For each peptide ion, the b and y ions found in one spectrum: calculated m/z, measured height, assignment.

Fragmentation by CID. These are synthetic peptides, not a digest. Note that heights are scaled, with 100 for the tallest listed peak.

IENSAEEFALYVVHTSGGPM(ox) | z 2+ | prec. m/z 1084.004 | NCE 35
320.127,4 y3
357.177,1 b3
377.149,7 y4
444.209,1 b4
464.181,5 y5
515.246,2 b5
532.247,1 y10^2
565.229,7 y6
624.308,1 y12^2
644.289,2 b6
697.842,1 y13^2
702.288,49 y7
762.364,1 y14^2
773.331,6 b7
801.356,46 y8
852.417,2 b15^2
862.403,6 y16^2
895.933,1 b16^2
900.424,85 y9
905.919,1 y17^2
920.400,9 b8
924.444,1 b17^2
952.955,6 b18^2
962.941,2 y18^2
991.437,27 b9
1001.481,5 b19^2
1027.462,2 y19^2
1063.488,100 y10
1104.521,18 b10
1176.572,51 y11
1247.609,42 y12
1267.584,32 b11
1366.652,21 b12
1394.677,25 y13
1465.721,15 b13
1523.720,14 y14
1602.780,9 b14
1652.762,11 y15
1703.828,6 b15
1723.800,3 y16
1790.859,14 b16
1810.832,2 y17
1847.881,12 b17
1904.902,16 b18
1924.875,1 y18

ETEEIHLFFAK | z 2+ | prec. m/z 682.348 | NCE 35
218.150,15 y2
231.098,5 b2
313.189,1 y5^2
360.140,5 b3
365.218,33 y3
370.167,2 b6^2
426.709,3 b7^2
438.261,11 y7^2
489.183,11 b4
500.243,2 b8^2
502.782,7 y8^2
512.287,42 y4
567.303,34 y9^2
602.267,9 b5
609.295,6 b10^2
617.827,41 y10^2
625.371,65 y5
739.326,24 b6
762.430,100 y6
852.410,29 b7
875.514,50 y7
999.478,36 b8
1004.556,26 y8
1133.599,24 y9
1146.547,33 b9
1217.584,23 b10
1234.647,1 y10

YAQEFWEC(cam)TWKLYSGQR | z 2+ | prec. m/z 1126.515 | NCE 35
360.199,5 y3
363.166,4 b3
447.231,28 y4
492.209,5 b4
519.280,1 y8^2
610.294,64 y5
639.277,7 b5
649.819,1 y10^2
714.340,4 y11^2
723.378,79 y6
765.330,1 b11^2
807.380,14 y12^2
821.872,1 b12^2
825.357,11 b6
851.473,66 y7
880.914,48 y13^2
903.403,1 b13^2
945.436,26 y14^2
946.919,3 b14^2
954.399,20 b7
975.430,1 b15^2
1009.465,32 y15^2
1037.553,55 y8
1039.459,2 b16^2
1044.983,19 y16^2
1114.430,6 b8
1138.600,34 y9
1215.478,7 b9
1298.631,100 y10
1401.557,13 b10
1427.674,94 y11
1529.652,5 b11
1613.753,73 y12
1642.736,36 b12
1760.821,27 y13
1805.799,18 b13
1889.864,8 y14
1892.831,3 b14
1949.853,1 b15